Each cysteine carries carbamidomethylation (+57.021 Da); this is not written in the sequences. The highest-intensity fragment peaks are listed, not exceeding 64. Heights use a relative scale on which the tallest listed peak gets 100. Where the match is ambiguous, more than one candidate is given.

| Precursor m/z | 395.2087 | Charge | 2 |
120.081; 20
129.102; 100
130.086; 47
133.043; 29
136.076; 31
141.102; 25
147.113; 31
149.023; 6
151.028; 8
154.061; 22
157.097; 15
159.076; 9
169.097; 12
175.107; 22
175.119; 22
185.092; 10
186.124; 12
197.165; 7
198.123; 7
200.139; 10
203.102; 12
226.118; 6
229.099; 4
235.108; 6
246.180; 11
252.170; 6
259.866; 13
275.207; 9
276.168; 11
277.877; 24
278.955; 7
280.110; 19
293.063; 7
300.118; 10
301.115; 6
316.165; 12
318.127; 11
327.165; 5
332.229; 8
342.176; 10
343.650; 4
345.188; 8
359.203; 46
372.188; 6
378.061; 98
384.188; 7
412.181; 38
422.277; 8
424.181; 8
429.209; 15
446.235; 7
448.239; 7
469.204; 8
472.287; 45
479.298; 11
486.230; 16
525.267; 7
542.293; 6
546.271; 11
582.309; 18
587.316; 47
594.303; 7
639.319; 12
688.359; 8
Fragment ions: 175.119 = y1, 359.203 = y3, 472.287 = y4, 587.316 = y5, 688.359 = y6, 203.102 = b2, 318.127 = b3, 342.176 = y3-17, 185.092 = b2-18, 300.118 = b3-18, 175.107 = a2
Interpretation: TTDLPSR, confident
Formula: C32H56N10O13 | Monoisotopic mass: 788.4028 Da | Precursor error: +0.0 ppm | Share of listed intensity explained: 22% | Cleavages seen: 5 of 6 | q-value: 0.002 | Precursor neutral mass: 788.403 Da

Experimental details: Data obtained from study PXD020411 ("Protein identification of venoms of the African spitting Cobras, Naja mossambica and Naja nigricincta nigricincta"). Species listed for the study: Naja mossambica and Naja nigricincta nigricincta. Proteomic identification of the crude venoms of two southern African spitting cobras, Naja mossambica and Naja nigricincta nigricincta. Venoms were analysed after silver-stained or unstained SDS-PAGE with in-gel digestion, after acetonitrile precipitation with in-solution digestion, or without digestion; unstained gel samples were re-run with precursor exclusion lists to increase identifications. Conditions of this sample: material: venom; extract: unstained SDS-PAGE, in-gel trypsin digestion; method: DDA re-run with precursor exclusion list. Protease: trypsin.